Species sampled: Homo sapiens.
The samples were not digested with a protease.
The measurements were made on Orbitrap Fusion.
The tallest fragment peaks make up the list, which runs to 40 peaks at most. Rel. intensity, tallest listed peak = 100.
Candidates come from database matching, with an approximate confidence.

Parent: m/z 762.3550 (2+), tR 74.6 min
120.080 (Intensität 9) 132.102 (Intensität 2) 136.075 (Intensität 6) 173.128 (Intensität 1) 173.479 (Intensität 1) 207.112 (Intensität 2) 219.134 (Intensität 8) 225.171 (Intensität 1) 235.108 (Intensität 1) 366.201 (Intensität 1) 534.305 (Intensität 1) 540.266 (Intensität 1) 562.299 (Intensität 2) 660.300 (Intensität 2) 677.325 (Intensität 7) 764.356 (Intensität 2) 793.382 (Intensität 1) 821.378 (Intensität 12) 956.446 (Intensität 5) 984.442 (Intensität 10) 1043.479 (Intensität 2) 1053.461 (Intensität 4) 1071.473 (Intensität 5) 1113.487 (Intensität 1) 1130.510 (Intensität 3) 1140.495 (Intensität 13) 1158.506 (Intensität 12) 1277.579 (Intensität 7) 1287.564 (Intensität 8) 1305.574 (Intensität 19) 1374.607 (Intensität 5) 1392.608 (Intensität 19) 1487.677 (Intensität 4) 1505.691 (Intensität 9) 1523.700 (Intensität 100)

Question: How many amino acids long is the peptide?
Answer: Length: 13 residues.

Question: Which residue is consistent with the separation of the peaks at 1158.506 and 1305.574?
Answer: Spacing 147.068 -> phenylalanine (F), residue mass 147.068.

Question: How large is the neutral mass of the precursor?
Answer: Take the m/z, subtract 1.00728, multiply what remains by 2, and you get 1522.695 Da.

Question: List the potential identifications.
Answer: RLYEDSGYSSFSL [99%]

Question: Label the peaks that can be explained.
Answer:
120.080,imm. F
132.102,y1
136.075,imm. Y
207.112,SF-CO internal
219.134,y2
235.108,SF internal
366.201,y3
534.305,a4
540.266,y5
562.299,b4
660.300,b5-NH3
677.325,b5
764.356,b6
793.382,a7
821.378,b7
956.446,a8
984.442,b8
1043.479,a9
1053.461,b9-H2O
1071.473,b9
1130.510,a10
1140.495,b10-H2O
1158.506,b10
1277.579,a11
1287.564,b11-H2O
1305.574,b11
1374.607,b12-H2O
1392.608,b12
1523.700,precursor

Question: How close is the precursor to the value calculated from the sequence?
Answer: Taking 762.3543 as the calculated m/z, the error equals +1.0 ppm.

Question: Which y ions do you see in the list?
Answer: y1, y2, y3 and y5.

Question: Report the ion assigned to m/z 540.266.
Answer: The ion y5 accounts for m/z 540.266: the last 5 residues (SSFSL), charge 1+.

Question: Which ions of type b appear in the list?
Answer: b4, b5, b6, b7, b8, b9, b10, b11 and b12.